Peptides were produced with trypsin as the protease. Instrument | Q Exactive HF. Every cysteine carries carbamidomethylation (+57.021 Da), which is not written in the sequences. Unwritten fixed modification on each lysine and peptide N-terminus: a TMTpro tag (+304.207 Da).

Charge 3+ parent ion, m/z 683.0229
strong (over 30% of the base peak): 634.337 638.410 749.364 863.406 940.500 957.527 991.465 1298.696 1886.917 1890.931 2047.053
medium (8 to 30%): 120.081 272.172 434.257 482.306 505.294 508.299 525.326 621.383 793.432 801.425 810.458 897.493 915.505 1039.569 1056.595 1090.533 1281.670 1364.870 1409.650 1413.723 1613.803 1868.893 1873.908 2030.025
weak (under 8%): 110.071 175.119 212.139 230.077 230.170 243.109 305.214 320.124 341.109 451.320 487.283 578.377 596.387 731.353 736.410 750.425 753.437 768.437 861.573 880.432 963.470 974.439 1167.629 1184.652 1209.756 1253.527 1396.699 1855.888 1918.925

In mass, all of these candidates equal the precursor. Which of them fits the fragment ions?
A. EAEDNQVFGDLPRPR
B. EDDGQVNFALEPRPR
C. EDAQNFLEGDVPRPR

A. Matches among the b and y ions: 20 for A, 5 for B and 5 for C.

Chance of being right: 99%
Fragment assignments: 120.081 = imm. F, 175.119 = y1, 230.077 = int DN, 243.109 = int NQ, 272.172 = y2, 305.214 = cleaved tag, 320.124 = int FGD, 434.257 = b1, 487.283 = b2-H2O, 505.294 = b2, 508.299 = y4-NH3, 525.326 = y4, 621.383 = y5-NH3, 634.337 = b3, 638.410 = y5, 731.353 = b4-H2O, 736.410 = y6-NH3, 749.364 = b4, 753.437 = y6, 793.432 = y7-NH3, 810.458 = y7, 863.406 = b5, 940.500 = y8-NH3, 957.527 = y8, 963.470 = a6, 974.439 = b6-NH3, 991.465 = b6, 1039.569 = y9-NH3, 1056.595 = y9, 1090.533 = b7, 1167.629 = y10-NH3, 1184.652 = y10, 1281.670 = y11-NH3, 1298.696 = y11, 1396.699 = y12-NH3, 1409.650 = b10, 1413.723 = y12, 1613.803 = y14, 2047.053 = prec